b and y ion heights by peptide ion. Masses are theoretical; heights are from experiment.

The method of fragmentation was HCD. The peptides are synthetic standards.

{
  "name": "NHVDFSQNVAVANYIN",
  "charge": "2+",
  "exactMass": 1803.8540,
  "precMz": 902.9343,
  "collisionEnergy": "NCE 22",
  "mzs": [133.061, 246.145, 252.109, 351.178, 409.208, 466.204, 521.241, 523.251, 556.760, 594.288, 606.294, 613.273, 641.812, 693.357, 698.834, 700.305, 764.394, 780.365, 836.908, 942.406, 1041.475, 1112.512, 1211.580, 1282.617, 1396.660, 1559.724],
  "intensities": [2, 13, 2, 2, 7, 1, 3, 6, 9, 15, 15, 3, 13, 6, 20, 1, 9, 100, 15, 3, 21, 15, 29, 11, 6, 6],
  "label": ["y1", "y2", "b2", "b3", "y3", "b4", "b9²⁺", "y4", "b10²⁺", "y5", "b11²⁺", "b5", "b12²⁺", "y6", "b13²⁺", "b6", "y7", "b14²⁺", "b15²⁺", "b8", "b9", "b10", "b11", "b12", "b13", "b14"]
}

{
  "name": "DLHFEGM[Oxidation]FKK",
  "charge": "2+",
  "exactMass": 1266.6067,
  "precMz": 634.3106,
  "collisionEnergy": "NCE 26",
  "mzs": [147.113, 275.208, 366.177, 422.276, 513.246, 520.255, 561.258, 576.797, 626.333, 642.288, 699.310, 755.376, 846.345, 902.444, 993.413, 1039.503, 1121.508],
  "intensities": [11, 5, 47, 3, 10, 100, 2, 31, 16, 10, 3, 18, 8, 45, 10, 7, 8],
  "label": ["y1", "y2", "b3", "y3", "b4", "y8²⁺", "b9²⁺", "y9²⁺", "y5", "b5", "b6", "y6", "b7", "y7", "b8", "y8", "b9"]
}

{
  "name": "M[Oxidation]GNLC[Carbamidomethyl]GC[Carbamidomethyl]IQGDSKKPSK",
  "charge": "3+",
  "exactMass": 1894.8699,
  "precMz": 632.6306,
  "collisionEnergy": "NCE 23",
  "mzs": [147.113, 205.064, 319.107, 331.198, 337.713, 423.738, 432.191, 459.293, 487.767, 544.309, 592.222, 649.243, 652.835, 674.420, 732.850, 783.347, 789.392, 809.274, 874.925, 922.358, 974.527],
  "intensities": [6, 43, 32, 23, 10, 10, 25, 7, 8, 7, 10, 3, 77, 7, 100, 7, 67, 5, 28, 4, 9],
  "label": ["y1", "b2", "b3", "y3", "y6²⁺", "y8²⁺", "b4", "y4", "y9²⁺", "y10²⁺", "b5", "b6", "y12²⁺", "y6", "y13²⁺", "b14²⁺", "y14²⁺", "b7", "y16²⁺", "b8", "y9"]
}

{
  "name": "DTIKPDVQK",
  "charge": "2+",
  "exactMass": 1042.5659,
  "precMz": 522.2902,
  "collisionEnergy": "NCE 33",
  "mzs": [147.113, 217.082, 275.171, 330.166, 357.711, 374.240, 385.208, 414.253, 458.261, 464.777, 489.267, 555.314, 586.320, 670.341, 714.414, 769.409, 827.499, 897.468],
  "intensities": [29, 19, 9, 6, 8, 20, 2, 6, 2, 13, 3, 3, 100, 20, 43, 23, 12, 9],
  "label": ["y1", "b2", "y2", "b3", "y6²⁺", "y3", "b7²⁺", "y7²⁺", "b4", "y8²⁺", "y4", "b5", "y5", "b6", "y6", "b7", "y7", "b8"]
}

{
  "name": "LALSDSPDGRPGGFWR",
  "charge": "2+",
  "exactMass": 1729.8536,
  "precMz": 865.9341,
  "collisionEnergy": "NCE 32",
  "mzs": [175.119, 185.128, 298.213, 361.198, 466.746, 500.271, 524.260, 565.288, 572.786, 616.302, 673.815, 717.331, 719.362, 773.873, 799.383, 809.392, 932.485, 1012.506],
  "intensities": [25, 11, 5, 3, 68, 3, 2, 2, 9, 100, 4, 4, 26, 3, 5, 3, 12, 9],
  "label": ["y1", "b2", "b3", "y2", "y8²⁺", "b5", "y9²⁺", "y4", "y10²⁺", "y11²⁺", "y12²⁺", "y13²⁺", "y6", "y14²⁺", "b8", "y15²⁺", "y8", "b10"]
}

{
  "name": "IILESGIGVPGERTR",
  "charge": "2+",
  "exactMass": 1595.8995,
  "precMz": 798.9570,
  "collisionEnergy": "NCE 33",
  "mzs": [175.119, 227.175, 276.167, 340.259, 432.268, 469.302, 564.810, 613.356, 629.331, 685.873, 715.385, 742.415, 783.461, 871.474, 984.559, 1041.580, 1128.612, 1257.655, 1370.739],
  "intensities": [69, 100, 15, 26, 18, 13, 100, 17, 21, 58, 94, 30, 11, 45, 15, 19, 21, 18, 18],
  "label": ["y1", "b2", "y2", "b3", "y3", "b4", "y11²⁺", "b6", "y12²⁺", "y13²⁺", "y6", "y14²⁺", "b8", "y8", "y9", "y10", "y11", "y12", "y13"]
}

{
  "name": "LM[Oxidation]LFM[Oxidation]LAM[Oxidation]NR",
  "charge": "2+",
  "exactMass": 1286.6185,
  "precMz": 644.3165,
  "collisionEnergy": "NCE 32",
  "mzs": [175.119, 261.127, 289.162, 374.211, 384.181, 436.197, 457.715, 507.234, 514.257, 521.279, 587.775, 620.318, 668.315, 767.354, 914.422, 1027.506, 1174.542],
  "intensities": [6, 100, 10, 34, 3, 18, 10, 34, 4, 5, 5, 36, 4, 43, 46, 51, 1],
  "label": ["y1", "b2", "y2", "b3", "y6²⁺", "y3", "y7²⁺", "y4", "y8²⁺", "b4", "y9²⁺", "y5", "b5", "y6", "y7", "y8", "y9"]
}

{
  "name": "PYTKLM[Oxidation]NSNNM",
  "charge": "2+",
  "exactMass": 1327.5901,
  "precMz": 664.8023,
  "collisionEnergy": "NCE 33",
  "mzs": [150.058, 261.123, 264.101, 362.171, 378.144, 476.234, 490.266, 533.255, 590.277, 603.350, 750.385, 864.428, 951.460, 1065.503, 1068.481, 1231.545],
  "intensities": [25, 100, 44, 42, 15, 13, 34, 12, 30, 21, 26, 11, 21, 32, 29, 17],
  "label": ["y1", "b2", "y2", "b3", "y3", "b8²⁺", "b4", "b9²⁺", "b10²⁺", "b5", "b6", "b7", "b8", "b9", "y9", "y10"]
}